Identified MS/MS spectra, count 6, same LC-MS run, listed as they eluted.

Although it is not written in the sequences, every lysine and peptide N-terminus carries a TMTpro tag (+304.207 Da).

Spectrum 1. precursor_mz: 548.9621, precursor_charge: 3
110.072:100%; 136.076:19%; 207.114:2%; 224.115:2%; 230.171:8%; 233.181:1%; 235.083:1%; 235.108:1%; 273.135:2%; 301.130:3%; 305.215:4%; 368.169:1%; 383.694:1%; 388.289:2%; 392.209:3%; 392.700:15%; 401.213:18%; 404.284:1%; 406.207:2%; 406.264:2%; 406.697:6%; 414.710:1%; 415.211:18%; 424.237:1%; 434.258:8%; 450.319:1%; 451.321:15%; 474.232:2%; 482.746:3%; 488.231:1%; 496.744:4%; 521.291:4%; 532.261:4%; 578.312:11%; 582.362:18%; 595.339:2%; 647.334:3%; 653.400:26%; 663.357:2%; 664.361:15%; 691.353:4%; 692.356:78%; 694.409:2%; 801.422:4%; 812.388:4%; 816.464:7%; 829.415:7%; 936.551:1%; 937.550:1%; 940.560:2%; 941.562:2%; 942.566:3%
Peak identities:
| m/z | ion |
|---|---|
| 110.072 | Imm-H |
| 136.076 | Imm-Y |
| 207.114 | YA-28 internal |
| 235.108 | YA internal |
| 273.135 | HY-28 internal |
| 301.130 | HY internal |
| 305.215 | whole tag |
| 406.207 | b5-18(2+) |
| 406.264 | a1 |
| 406.697 | b5-17(2+) |
| 415.211 | b5(2+) |
| 434.258 | b1 |
| 451.321 | y1 |
| 488.231 | b6-17(2+) |
| 496.744 | b6(2+) |
| 521.291 | b2 |
| 532.261 | b7(2+) |
| 578.312 | b3 |
| 582.362 | y2 |
| 653.400 | y3 |
| 664.361 | a4 |
| 692.356 | b4 |
| 801.422 | a5 |
| 812.388 | b5-17 |
| 816.464 | y4 |
| 829.415 | b5 |
Shortlist:
* ESGNHYAMK (99%)
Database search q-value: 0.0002 | Taxon: Mus musculus | Residues the ladder does not order: none

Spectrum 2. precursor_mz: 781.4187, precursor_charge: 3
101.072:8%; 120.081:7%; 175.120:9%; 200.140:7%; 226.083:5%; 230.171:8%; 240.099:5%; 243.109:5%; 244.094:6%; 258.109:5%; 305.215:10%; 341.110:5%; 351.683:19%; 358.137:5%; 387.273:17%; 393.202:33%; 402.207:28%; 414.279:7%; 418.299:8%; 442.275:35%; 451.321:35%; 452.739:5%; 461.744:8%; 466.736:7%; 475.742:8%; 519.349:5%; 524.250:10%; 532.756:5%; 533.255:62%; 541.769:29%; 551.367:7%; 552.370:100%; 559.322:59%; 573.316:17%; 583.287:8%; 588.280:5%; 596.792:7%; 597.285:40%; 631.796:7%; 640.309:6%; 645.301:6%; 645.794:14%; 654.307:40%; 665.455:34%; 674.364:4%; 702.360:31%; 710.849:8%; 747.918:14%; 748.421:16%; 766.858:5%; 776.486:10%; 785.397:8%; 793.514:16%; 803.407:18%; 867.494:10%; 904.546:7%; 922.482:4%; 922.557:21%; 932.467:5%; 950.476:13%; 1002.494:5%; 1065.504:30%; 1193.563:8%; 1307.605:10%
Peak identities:
| m/z | ion |
|---|---|
| 101.072 | Imm-Q |
| 120.081 | Imm-F |
| 240.099 | EQ-18 internal |
| 243.109 | QN internal |
| 244.094 | DQ internal |
| 258.109 | EQ internal |
| 305.215 | whole tag |
| 351.683 | b3(2+) |
| 358.137 | DQN internal |
| 393.202 | b4-18(2+) |
| 402.207 | b4(2+) |
| 414.279 | a1 |
| 442.275 | b1 |
| 451.321 | y1 |
| 466.736 | b5-18(2+) |
| 475.742 | b5(2+) |
| 524.250 | b6-18(2+) |
| 533.255 | b6(2+) |
| 552.370 | y2 |
| 573.316 | b2 |
| 588.280 | b7-18(2+) |
| 597.285 | b7(2+) |
| 645.301 | b8-18(2+) |
| 645.794 | b8-17(2+) |
| 654.307 | b8(2+) |
| 665.455 | y3 |
| 674.364 | a3 |
| 702.360 | b3 |
| 710.849 | b9(2+) |
| 766.858 | b10-17(2+) |
| 776.486 | y4-17 |
| 785.397 | b4-18 |
| 793.514 | y4 |
| 803.407 | b4 |
| 904.546 | y5-18 |
| 922.482 | a5 |
| 922.557 | y5 |
| 932.467 | b5-18 |
| 950.476 | b5 |
| 1065.504 | b6 |
| 1193.563 | b7 |
| 1307.605 | b8 |
Shortlist:
* HMETFDQNIEQITK (99%)
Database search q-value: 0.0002 | Taxon: Mus musculus | Residues the ladder does not order: none

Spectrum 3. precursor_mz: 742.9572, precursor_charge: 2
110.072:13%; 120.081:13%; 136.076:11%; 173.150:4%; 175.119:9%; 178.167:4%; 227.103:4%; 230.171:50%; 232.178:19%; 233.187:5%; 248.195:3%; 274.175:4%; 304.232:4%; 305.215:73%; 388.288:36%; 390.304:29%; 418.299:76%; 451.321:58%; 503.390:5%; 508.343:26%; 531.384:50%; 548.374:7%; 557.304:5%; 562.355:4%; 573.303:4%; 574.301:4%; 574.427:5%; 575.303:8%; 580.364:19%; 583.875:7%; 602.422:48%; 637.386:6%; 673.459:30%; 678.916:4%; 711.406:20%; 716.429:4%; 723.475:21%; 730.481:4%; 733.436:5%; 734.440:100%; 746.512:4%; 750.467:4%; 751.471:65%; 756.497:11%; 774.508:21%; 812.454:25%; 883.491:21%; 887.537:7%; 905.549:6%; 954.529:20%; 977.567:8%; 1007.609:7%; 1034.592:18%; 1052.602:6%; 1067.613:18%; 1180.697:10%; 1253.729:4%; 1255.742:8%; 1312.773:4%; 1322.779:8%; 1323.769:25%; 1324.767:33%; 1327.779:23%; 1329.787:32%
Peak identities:
| m/z | ion |
|---|---|
| 305.215 | whole tag |
| 390.304 | a1 |
| 418.299 | b1 |
| 451.321 | y1 |
| 503.390 | a2 |
| 531.384 | b2 |
| 562.355 | y2-18 |
| 574.427 | a3 |
| 580.364 | y2 |
| 602.422 | b3 |
| 673.459 | b4 |
| 711.406 | y3 |
| 734.440 | precursor-17(2+) |
| 746.512 | a5 |
| 756.497 | b5-18 |
| 774.508 | b5 |
| 812.454 | y4 |
| 883.491 | y5 |
| 887.537 | b6-18 |
| 905.549 | b6 |
| 954.529 | y6 |
| 1034.592 | b7 |
| 1067.613 | y7 |
Shortlist:
* LLAATMEK (99%)
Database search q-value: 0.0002 | Taxon: Mus musculus | Residues the ladder does not order: none

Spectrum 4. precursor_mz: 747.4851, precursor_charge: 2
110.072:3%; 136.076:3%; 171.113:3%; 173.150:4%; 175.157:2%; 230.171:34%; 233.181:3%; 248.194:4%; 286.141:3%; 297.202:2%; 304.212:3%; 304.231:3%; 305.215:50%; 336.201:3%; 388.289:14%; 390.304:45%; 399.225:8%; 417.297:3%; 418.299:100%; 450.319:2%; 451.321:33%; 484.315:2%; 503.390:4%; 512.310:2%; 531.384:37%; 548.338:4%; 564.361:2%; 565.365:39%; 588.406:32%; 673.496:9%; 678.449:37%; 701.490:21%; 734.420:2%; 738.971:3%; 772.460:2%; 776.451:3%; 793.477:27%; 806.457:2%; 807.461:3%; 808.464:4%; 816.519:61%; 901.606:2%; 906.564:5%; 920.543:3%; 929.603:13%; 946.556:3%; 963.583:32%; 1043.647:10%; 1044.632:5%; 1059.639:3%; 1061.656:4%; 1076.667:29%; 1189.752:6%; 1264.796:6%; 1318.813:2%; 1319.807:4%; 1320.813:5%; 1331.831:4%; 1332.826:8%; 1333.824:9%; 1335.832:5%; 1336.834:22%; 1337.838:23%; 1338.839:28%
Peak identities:
| m/z | ion |
|---|---|
| 171.113 | IG internal |
| 286.141 | GID internal |
| 305.215 | whole tag |
| 390.304 | a1 |
| 399.225 | IGID internal |
| 418.299 | b1 |
| 451.321 | y1 |
| 503.390 | a2 |
| 531.384 | b2 |
| 548.338 | y2-17 |
| 565.365 | y2 |
| 588.406 | b3 |
| 673.496 | a4 |
| 678.449 | y3 |
| 701.490 | b4 |
| 738.971 | precursor-17(2+) |
| 776.451 | y4-17 |
| 793.477 | y4 |
| 816.519 | b5 |
| 901.606 | a6 |
| 906.564 | y5 |
| 929.603 | b6 |
| 946.556 | y6-17 |
| 963.583 | y6 |
| 1043.647 | b7 |
| 1059.639 | y7-17 |
| 1076.667 | y7 |
Shortlist:
* IIGIDINK (99%)
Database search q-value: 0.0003 | Residues the ladder does not order: none

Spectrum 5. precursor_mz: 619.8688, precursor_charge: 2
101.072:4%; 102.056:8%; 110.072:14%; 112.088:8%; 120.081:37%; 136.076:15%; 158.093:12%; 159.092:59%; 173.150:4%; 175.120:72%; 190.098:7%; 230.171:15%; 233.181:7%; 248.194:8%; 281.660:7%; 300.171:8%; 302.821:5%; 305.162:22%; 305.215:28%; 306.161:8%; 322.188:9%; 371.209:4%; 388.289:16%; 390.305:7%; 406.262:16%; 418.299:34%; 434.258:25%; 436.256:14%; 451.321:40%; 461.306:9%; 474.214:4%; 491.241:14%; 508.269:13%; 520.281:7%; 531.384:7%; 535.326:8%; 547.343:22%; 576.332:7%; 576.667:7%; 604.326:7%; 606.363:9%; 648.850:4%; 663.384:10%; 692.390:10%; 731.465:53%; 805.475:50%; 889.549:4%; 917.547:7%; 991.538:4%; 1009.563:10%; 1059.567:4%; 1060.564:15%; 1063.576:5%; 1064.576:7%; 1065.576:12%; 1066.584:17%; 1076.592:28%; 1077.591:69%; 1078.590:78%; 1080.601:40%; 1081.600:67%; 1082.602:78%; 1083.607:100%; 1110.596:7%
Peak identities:
| m/z | ion |
|---|---|
| 102.056 | Imm-E |
| 112.088 | Imm-R-17 |
| 120.081 | Imm-F |
| 158.093 | y1-17 |
| 159.092 | Imm-W |
| 175.120 | y1 |
| 305.162 | y2-17 |
| 305.215 | whole tag |
| 322.188 | y2 |
| 371.209 | ALW internal |
| 406.262 | a1 |
| 434.258 | b1 |
| 491.241 | y3-17 |
| 508.269 | y3 |
| 547.343 | b2 |
| 604.326 | y4-17 |
| 692.390 | y5 |
| 731.465 | b4 |
| 805.475 | y6 |
| 889.549 | a5 |
| 917.547 | b5 |
Shortlist:
* EIALWFR (95%)
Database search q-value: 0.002 | Residues the ladder does not order: A3-L4

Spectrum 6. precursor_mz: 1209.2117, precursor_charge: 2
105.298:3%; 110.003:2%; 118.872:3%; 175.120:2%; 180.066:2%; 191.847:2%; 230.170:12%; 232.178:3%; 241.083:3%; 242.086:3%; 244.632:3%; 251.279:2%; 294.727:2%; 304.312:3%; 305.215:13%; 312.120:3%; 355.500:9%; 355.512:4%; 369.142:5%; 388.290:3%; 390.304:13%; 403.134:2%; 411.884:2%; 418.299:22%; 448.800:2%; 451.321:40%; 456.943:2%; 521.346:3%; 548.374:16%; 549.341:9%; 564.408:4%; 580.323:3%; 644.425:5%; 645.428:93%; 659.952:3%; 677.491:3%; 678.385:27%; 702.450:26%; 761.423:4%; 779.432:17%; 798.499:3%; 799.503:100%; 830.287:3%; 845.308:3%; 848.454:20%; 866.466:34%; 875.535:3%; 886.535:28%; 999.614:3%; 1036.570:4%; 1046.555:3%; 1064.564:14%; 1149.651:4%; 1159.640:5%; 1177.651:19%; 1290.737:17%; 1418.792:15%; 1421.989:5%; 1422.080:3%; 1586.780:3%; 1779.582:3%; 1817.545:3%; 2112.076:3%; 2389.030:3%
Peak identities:
| m/z | ion |
|---|---|
| 305.215 | whole tag |
| 390.304 | a1 |
| 418.299 | b1 |
| 451.321 | y1 |
| 521.346 | a2 |
| 548.374 | y2 |
| 549.341 | b2 |
| 645.428 | y3 |
| 678.385 | b3 |
| 702.450 | y4 |
| 761.423 | b4-18 |
| 779.432 | b4 |
| 799.503 | y5 |
| 848.454 | b5-18 |
| 866.466 | b5 |
| 886.535 | y6 |
| 999.614 | y7 |
| 1036.570 | a7 |
| 1046.555 | b7-18 |
| 1064.564 | b7 |
| 1149.651 | a8 |
| 1159.640 | b8-18 |
| 1177.651 | b8 |
| 1290.737 | b9 |
| 1418.792 | b10 |
Shortlist:
* IMETSPTLLQISPGPPK (99%)
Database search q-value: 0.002 | Taxon: Mus musculus | Residues the ladder does not order: P6-T7

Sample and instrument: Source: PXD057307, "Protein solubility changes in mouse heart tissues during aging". The sample material stems from Mus musculus. Tissue fractions run on short SDS gels, in-gel trypsin digestion, 18-plex TMT labeling, pooled, basic pH reverse phase fractionation, nano C18 90 min gradient, Q Exactive HF data-dependent acquisition with HCD. Sample conditions: material: heart tissue; fraction: 31. Protease for the digest: trypsin. Run on Q Exactive HF, fragmented with HCD.